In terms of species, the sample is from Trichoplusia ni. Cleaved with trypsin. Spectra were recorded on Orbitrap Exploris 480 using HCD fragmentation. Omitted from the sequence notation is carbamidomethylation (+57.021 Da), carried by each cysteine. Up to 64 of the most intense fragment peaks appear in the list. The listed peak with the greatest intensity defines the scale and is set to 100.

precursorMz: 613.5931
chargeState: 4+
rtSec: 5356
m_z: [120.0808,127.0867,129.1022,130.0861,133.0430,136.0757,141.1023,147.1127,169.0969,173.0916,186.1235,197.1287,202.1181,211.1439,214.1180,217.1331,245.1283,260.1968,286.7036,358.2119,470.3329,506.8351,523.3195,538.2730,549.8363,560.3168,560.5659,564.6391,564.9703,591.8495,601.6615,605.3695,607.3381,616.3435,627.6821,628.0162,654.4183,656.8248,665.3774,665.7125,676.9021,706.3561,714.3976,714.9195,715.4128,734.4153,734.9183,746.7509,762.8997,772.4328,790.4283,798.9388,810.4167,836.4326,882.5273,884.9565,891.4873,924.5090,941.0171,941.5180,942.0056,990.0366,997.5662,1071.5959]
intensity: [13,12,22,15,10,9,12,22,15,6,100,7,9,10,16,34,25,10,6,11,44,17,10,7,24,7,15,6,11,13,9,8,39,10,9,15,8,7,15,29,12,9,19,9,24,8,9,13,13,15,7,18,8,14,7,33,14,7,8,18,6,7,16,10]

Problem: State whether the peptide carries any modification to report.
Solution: None to report.

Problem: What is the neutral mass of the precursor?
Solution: The m/z less the proton mass (1.00728), all multiplied by 4, is 2450.343 Da.

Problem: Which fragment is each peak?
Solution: 147.1127 is y1 | 260.1968 is y2 | 470.3329 is y4 | 714.9195 is y12^2 | 772.4328 is y13^2 | 891.4873 is y15^2 | 941.0171 is y16^2 | 627.6821 is y16^3 | 997.5662 is y17^2 | 665.3774 is y17^3 | 714.3976 is y18^3 | 746.7509 is y19^3 | 560.3168 is y19^4 | 214.1180 is b2 | 129.1022 is y1-18 | 130.0861 is y1-17 | 186.1235 is a2 | 358.2119 is int. PFL | 120.0808 is imm. F | 136.0757 is imm. Y | 560.5659 is y19^4 13C | 628.0162 is y16^3 13C | 665.7125 is y17^3 13C | 941.5180 is y16^2 13C

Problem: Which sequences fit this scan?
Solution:
* NVPFLVTHDGRTIRYPDPLIK, probability 0.99